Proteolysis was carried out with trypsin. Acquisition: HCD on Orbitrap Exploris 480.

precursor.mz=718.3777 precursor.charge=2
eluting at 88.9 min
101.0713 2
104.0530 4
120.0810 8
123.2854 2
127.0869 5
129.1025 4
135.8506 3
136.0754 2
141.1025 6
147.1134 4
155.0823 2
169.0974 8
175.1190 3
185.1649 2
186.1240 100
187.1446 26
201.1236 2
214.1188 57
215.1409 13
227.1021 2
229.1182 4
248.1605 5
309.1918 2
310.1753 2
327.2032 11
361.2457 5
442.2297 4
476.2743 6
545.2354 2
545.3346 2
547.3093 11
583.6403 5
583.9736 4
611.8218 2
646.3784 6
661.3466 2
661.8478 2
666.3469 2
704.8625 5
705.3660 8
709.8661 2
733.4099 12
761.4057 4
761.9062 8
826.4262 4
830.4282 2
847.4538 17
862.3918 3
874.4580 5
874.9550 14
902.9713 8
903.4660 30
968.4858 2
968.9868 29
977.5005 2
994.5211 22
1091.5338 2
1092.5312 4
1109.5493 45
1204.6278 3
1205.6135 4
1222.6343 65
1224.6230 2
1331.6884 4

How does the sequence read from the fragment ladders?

The precursor ion (m/z 718.3777, charge 2+) has a neutral mass of 1434.741 Da.

Start at 19.018 (water plus a proton) and follow the y series from the C-terminus:
y1 147.1134: +128.0956 = K
y2 248.1605: +101.0471 = T
y3 361.2457: +113.0852 = L/I
y4 476.2743: +115.0286 = D
y5 547.3093: +71.0350 = A
y6 646.3784: +99.0691 = V
y7 733.4099: +87.0315 = S
y8 847.4538: +114.0439 = N
y9 994.5211: +147.0673 = F
y10 1109.5493: +115.0282 = D
y11 1222.6343: +113.0850 = L/I
Difference between MH+ and the last y ion: 213.11 = a gap consistent with G + R, or N + V

b series, read from the N-terminus, starting from a proton (1.007):
b2 214.1188: +213.1115 = a gap consistent with G + R, or N + V
b3 327.2032: +113.0844 = L/I
b4 442.2297: +115.0265 = D

Reading, N- to C-terminus: [gap 213.1115]LDFNSVADLTK (unresolved stretches are given as masses). I and L are not distinguished.

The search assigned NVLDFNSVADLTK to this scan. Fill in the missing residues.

213.1115 = NV (calculated 213.111)
The whole peptide comes to 1434.735 Da, against 1434.741 measured.

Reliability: 99%
Peak labels:
ion	m/z
y1	147.1134
y2	248.1605
y3	361.2457
y4	476.2743
y5	547.3093
y6	646.3784
y7	733.4099
y8	847.4538
y9	994.5211
y10	1109.5493
y11	1222.6343
y11²⁺	611.8218
b2	214.1188
b3	327.2032
b4	442.2297
y1-H2O	129.1025
y8-NH3	830.4282
y9-NH3	977.5005
y10-H2O	1091.5338
y10-NH3	1092.5312
y11-H2O	1204.6278
y11-NH3	1205.6135
b3-H2O	309.1918
b3-NH3	310.1753
a2	186.1240
precursor-NH3²⁺	709.8661
internal LT-CO	187.1446
internal LD-CO	201.1236
internal LT	215.1409
internal LD	229.1182
immonium F	120.0810